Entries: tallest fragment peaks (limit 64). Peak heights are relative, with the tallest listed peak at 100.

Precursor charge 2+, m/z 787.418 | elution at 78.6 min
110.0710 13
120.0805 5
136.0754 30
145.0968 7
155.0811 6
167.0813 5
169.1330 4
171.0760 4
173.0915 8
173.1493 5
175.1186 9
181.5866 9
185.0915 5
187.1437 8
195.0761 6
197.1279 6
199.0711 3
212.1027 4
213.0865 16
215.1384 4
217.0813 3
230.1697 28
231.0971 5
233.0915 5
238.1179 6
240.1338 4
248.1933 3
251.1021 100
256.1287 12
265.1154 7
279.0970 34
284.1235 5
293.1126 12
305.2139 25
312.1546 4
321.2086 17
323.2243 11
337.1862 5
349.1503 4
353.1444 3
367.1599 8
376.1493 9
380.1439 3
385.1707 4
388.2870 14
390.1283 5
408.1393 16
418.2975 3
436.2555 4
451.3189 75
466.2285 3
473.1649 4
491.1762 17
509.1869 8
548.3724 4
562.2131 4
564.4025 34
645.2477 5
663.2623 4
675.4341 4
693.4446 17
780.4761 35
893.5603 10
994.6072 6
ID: DYETATLSEIK(tmtpro) [0.99]
Elemental formula: C63[13C]7H113N13[15N]2O25 | Monoisotopic mass: 1572.8208 Da | Cleavages seen: 9 of 10 | Source protein: Alpha-actinin-1 (Actn1, Q7TPR4) | Residues: 421-431
Identified fragments:
451.3189 y1 +K(tmtpro)
564.4025 y2 +I
693.4446 y3 +E
780.4761 y4 +S
893.5603 y5 +L
994.6072 y6 +T
279.0970 b2 +DY
408.1393 b3 +E
509.1869 b4 +T
675.4341 y3-18
390.1283 b3-18
491.1762 b4-18
562.2131 b5-18
663.2623 b6-18
251.1021 a2
380.1439 a3
145.0968 internal TA-28
155.0811 internal TA-18
173.0915 internal TA
187.1437 internal TL-28
197.1279 internal TL-18
199.0711 internal SE-18
213.0865 internal ET-18
215.1384 internal TL
217.0813 internal SE
231.0971 internal ET
265.1154 internal YE-28
293.1126 internal YE
136.0754 imm. Y
305.2139 whole tag

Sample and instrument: Derived from Mus musculus. Sample conditions: material: chondrocytes; extract: total protein (unenriched); fraction: 12. The protease used was trypsin. Spectra from Orbitrap Fusion Lumos.